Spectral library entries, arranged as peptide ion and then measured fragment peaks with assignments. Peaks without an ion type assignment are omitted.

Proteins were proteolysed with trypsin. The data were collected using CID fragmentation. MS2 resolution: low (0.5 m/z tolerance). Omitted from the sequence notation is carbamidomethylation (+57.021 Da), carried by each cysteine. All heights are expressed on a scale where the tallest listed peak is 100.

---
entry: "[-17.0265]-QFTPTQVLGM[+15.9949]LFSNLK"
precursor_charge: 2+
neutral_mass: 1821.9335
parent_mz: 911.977
peakList:
- [461.06, 20, "y4"]
- [608.24, 13, "y5"]
- [721.21, 15, "y6"]
- [732.51, 100, "y13^2"]
- [783.06, 39, "y14^2"]
- [785.11, 38, "b7"]
- [786.04, 18, "b7 13C"]
- [856.29, 13, "y15^2"]
- [880.19, 83, "b8-H2O"]
- [881.38, 31, "b8-H2O 13C"]
- [925.06, 28, "y8"]
- [1038.19, 31, "y9"]
- [1039.14, 25, "y9 13C"]
- [1102.30, 15, "b10"]
- [1137.41, 12, "y10"]
- [1362.40, 12, "b12"]
- [1363.38, 12, "b12 13C"]
Estimated confidence: 99%

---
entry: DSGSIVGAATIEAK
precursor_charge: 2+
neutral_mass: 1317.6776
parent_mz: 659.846
peakList:
- [329.00, 14, "b4-H2O or y3-H2O"]
- [347.02, 25, "y3 or b4"]
- [442.05, 35, "b5-H2O"]
- [443.00, 13, "b5-H2O 13C"]
- [460.01, 39, "y4 or b5"]
- [541.08, 25, "b6-H2O"]
- [559.07, 70, "b6"]
- [560.04, 26, "b6 13C"]
- [598.11, 17, "b7-H2O"]
- [615.98, 16, "b7"]
- [632.20, 52, "y6"]
- [650.93, 81, "precursor-H2O^2"]
- [687.13, 19, "b8"]
- [703.16, 16, "y7"]
- [760.17, 100, "y8"]
- [761.20, 47, "y8 13C"]
- [859.17, 92, "y9 or b10"]
- [972.27, 15, "b11 or y10"]
Estimated confidence: 99%